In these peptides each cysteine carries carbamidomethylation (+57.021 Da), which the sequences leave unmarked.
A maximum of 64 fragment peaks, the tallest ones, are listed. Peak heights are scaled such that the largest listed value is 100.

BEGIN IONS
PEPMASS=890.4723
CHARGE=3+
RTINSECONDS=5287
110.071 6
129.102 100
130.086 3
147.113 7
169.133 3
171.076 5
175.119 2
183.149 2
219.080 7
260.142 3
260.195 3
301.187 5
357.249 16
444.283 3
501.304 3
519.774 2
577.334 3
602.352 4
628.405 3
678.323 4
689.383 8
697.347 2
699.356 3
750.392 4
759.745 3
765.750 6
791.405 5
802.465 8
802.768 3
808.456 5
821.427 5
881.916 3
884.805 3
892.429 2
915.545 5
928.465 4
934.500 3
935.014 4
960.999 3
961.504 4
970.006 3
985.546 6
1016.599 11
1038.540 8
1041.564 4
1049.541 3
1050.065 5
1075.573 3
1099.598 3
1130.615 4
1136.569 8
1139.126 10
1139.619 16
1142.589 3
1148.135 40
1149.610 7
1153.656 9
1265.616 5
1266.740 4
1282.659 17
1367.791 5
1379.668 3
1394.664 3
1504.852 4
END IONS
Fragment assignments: 110.071 -> imm. H, 129.102 -> y1-H2O, 130.086 -> y1-NH3, 147.113 -> y1, 219.080 -> a2, 260.142 -> internal MK, 260.195 -> y2, 357.249 -> y3, 444.283 -> y4, 501.304 -> y5, 577.334 -> y11²⁺, 602.352 -> y6, 678.323 -> internal PVETHN, 689.383 -> y7, 765.750 -> y21³⁺, 802.465 -> y8, 808.456 -> y22³⁺, 884.805 -> precursor-NH3³⁺, 915.545 -> y9, 935.014 -> y17²⁺, 985.546 -> y18²⁺, 1016.599 -> y10, 1041.564 -> y19-NH3²⁺, 1050.065 -> y19²⁺, 1099.598 -> y20²⁺, 1139.126 -> y21-H2O²⁺, 1139.619 -> y21-NH3²⁺, 1148.135 -> y21²⁺, 1153.656 -> y11, 1266.740 -> y12, 1367.791 -> y13, 1504.852 -> y14
Candidates, best first:
  DMKPVETHNLHTLHTILSTGSPLK: almost certain
Share of listed intensity explained: 70%
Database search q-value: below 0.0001
Precursor neutral mass: 2668.395 Da

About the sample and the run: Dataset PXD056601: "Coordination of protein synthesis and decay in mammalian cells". Organism of origin: Mus musculus. The study asks how changes in global protein synthesis rates alter protein degradation and dilution rates in mammalian cells. It combines live-cell imaging and modelling with label-free proteomics of mouse fibroblasts (NIH/3T3) and mouse embryonic stem cells (CGR8) treated with cycloheximide or DMSO vehicle. Digestion: trypsin. Run on Orbitrap Exploris 480, fragmented with HCD.